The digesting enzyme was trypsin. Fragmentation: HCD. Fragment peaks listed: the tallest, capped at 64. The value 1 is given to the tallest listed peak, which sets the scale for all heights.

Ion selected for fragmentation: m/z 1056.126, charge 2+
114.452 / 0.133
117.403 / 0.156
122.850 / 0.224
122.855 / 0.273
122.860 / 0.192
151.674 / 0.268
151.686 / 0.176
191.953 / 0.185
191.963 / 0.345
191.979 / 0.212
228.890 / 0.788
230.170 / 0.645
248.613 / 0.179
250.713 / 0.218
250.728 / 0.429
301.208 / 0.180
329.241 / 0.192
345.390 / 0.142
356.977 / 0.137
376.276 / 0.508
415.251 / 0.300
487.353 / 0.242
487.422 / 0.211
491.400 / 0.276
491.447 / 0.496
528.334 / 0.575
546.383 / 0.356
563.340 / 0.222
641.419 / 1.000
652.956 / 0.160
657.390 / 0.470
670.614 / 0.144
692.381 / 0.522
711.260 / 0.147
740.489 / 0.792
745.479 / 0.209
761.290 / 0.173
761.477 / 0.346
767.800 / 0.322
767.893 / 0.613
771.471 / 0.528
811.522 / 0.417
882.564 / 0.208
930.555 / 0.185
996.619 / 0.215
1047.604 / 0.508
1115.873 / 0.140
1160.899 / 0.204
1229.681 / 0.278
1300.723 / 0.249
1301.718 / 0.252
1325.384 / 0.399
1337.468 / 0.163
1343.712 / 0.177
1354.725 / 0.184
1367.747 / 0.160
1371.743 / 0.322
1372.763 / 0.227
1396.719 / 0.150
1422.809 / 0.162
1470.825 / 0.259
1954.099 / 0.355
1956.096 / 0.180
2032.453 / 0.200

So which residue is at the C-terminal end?
K, that is, lysine.

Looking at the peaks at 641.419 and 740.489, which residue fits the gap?
The residue matching the gap of 99.070 is valine (V), residue mass 99.068.

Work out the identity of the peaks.
- 230.170: tag ion
- 301.208: b_1
- 376.276: y_1
- 415.251: b_2
- 528.334: b_3
- 546.383: y_3
- 641.419: b_4
- 740.489: b_5
- 745.479: y_5
- 811.522: b_6
- 882.564: b_7
- 930.555: y_7
- 1047.604: parent-NH3^2+
- 1229.681: y_10
- 1300.723: y_11
- 1301.718: y_11 13C
- 1354.725: y_12-NH3
- 1470.825: y_13

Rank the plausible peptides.
[TMT6plex]-ANLLVAANANANQAGLK[TMT6plex] (very high, 99%)

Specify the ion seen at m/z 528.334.
The ion b_3 gives the peak at m/z 528.334; it corresponds to the first 3 residues (ANL), charge 1+.